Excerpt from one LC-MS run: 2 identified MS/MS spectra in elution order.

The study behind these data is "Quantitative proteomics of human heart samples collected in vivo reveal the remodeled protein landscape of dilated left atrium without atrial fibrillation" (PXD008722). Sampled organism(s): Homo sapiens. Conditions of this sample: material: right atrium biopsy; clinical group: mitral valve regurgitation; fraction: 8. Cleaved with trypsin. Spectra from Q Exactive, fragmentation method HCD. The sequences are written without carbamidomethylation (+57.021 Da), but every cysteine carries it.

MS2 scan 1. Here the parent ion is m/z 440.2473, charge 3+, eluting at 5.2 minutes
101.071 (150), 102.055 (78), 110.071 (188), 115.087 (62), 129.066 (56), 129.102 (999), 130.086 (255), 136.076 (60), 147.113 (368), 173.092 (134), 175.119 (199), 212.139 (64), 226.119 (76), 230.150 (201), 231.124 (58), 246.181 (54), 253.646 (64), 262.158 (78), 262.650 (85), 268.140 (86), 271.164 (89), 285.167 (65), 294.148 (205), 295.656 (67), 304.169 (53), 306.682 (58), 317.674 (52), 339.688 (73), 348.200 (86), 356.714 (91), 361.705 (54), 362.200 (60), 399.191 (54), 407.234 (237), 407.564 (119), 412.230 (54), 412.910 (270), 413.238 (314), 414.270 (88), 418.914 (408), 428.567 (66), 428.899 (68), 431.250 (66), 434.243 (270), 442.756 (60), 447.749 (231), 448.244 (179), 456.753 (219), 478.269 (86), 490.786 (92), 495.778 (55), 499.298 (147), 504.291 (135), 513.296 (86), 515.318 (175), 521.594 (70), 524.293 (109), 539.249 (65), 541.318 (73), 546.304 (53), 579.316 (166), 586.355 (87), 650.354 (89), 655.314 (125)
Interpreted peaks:
y1-H2O	129.102
prec-CH4SO+++	418.914
y1	147.113
prec-H2O+++	434.243
y1-NH3	130.086
y3	407.234
b8-H2O++	447.749
b8++	456.753
y2	294.148
y2-CH4SO	230.150
b8-NH3++	448.244
y5-CH4SO	515.318
y5	579.316
a1	101.071
b9-H2O++	504.291
int AT	173.092
b4-NH3	524.293
y6	650.354
b4++	271.164
y4-CH4SO	414.270
y6-CH4SO	586.355
b9++	513.296
y4	478.269
b2-NH3	268.140
b4-NH3++	262.650
b4-H2O++	262.158
b4	541.318
b2	285.167
b6-NH3++	362.200
y4-NH3++	231.124
b7-H2O++	412.230
b6-H2O++	361.705
ID: QRKQQATAIM(ox)K
Match probability: 0.99

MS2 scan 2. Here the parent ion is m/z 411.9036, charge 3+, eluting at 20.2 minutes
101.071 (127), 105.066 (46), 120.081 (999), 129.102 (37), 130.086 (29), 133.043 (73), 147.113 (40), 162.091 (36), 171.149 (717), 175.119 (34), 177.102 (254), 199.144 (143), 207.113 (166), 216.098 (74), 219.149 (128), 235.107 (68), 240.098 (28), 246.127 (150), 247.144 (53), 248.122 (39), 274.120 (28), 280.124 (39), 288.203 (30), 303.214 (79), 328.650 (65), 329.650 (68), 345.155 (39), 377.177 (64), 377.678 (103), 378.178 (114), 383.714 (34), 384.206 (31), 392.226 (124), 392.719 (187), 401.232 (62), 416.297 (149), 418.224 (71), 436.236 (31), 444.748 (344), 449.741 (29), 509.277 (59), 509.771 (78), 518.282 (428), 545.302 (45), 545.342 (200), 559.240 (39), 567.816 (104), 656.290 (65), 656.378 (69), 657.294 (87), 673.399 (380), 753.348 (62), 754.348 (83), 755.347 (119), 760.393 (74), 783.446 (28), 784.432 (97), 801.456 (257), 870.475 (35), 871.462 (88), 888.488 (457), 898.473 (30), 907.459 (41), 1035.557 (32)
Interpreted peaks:
immonium F	120.081
a2	171.149
y7	888.488
y8++	518.282
y5	673.399
y7++	444.748
y6	801.456
y4	545.342
y6-NH3++	392.719
int FS-CO	207.113
y3	416.297
b2	199.144
int VF-CO	219.149
immonium Q	101.071
y6-H2O++	392.226
y9++	567.816
y6-NH3	784.432
y7-NH3	871.462
y2	303.214
y8-NH3++	509.771
int SQ	216.098
y5-NH3	656.378
int FS	235.107
y6++	401.232
y8-H2O++	509.277
int VF	247.144
y1	147.113
y1-H2O	129.102
y7-H2O	870.475
y8	1035.557
y7-NH3++	436.236
y1-NH3	130.086
y6-H2O	783.446
ID: VVFSQQELRK
Match probability: 0.99